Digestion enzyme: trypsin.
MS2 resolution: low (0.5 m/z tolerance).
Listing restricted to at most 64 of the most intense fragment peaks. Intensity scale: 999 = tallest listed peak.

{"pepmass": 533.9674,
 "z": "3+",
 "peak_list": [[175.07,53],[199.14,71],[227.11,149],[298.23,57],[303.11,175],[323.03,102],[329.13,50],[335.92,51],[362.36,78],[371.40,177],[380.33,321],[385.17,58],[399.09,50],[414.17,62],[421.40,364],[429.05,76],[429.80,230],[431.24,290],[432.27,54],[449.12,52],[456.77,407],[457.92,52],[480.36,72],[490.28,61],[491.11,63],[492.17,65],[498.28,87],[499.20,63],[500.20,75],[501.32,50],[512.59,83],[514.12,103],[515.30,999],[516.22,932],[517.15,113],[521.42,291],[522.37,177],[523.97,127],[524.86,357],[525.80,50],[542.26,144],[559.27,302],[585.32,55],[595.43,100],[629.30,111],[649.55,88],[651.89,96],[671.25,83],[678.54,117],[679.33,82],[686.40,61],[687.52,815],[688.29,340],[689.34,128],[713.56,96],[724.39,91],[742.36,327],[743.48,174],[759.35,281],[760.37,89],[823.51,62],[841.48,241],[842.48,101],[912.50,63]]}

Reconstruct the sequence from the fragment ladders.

Precursor m/z 533.9674, charge 3+, neutral mass 1598.880 Da.

y ladder, starting at 19.018 for water plus a proton, read from the C-terminus:
y1 175.07: +156.05 = R
y2 303.11: +128.04 = K/Q
y3 431.24: +128.13 = K/Q
y4 559.27: +128.03 = K/Q
y5 688.29: +129.02 = E
y6 759.35: +71.06 = A
Subtracting the last y ion from MH+: 840.54 = residues not identified by this step

b series from the N-terminal end, starting value H+ (1.007):
b2 227.11: +226.10 = perhaps E + P, or L/I + L/I (order unknown)
b3 298.23: +71.12 = A
b5 542.26: +244.03 = perhaps D + E, or F + P, or L/I + M, or M(+15.99) + P (order unknown)
b6 629.30: +87.04 = S
b7 742.36: +113.06 = L/I
b8 841.48: +99.12 = V
b9 912.50: +71.02 = A

Combined: [226.10 Da]A[244.03 Da]SLVAE(K/Q)(K/Q)(K/Q)R. These steps give only the mass of each gap. Any L could be I.

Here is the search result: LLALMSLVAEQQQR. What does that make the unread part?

226.10 = LL (calculated 226.168)
244.03 = LM (calculated 244.125)
The whole peptide comes to 1598.881 Da, against 1598.880 measured.

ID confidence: very strong, 99%
Labelled peaks:
175.07: y1
199.14: a2
227.11: b2
298.23: b3
303.11: y2
380.33: y6^2
414.17: y3-NH3
421.40: b8^2
429.80: y7^2
431.24: y3
432.27: y3+i
456.77: b9^2
521.42: b10^2
542.26: b5
559.27: y4
585.32: b11^2
595.43: y10^2
629.30: b6
649.55: b12^2
651.89: y11^2
671.25: y5-NH3
687.52: y12^2
688.29: y5
689.34: y5+i
713.56: b13^2
724.39: b7-H2O
742.36: b7
743.48: b7+i
759.35: y6
760.37: y6+i
823.51: b8-H2O
841.48: b8
842.48: b8+i
912.50: b9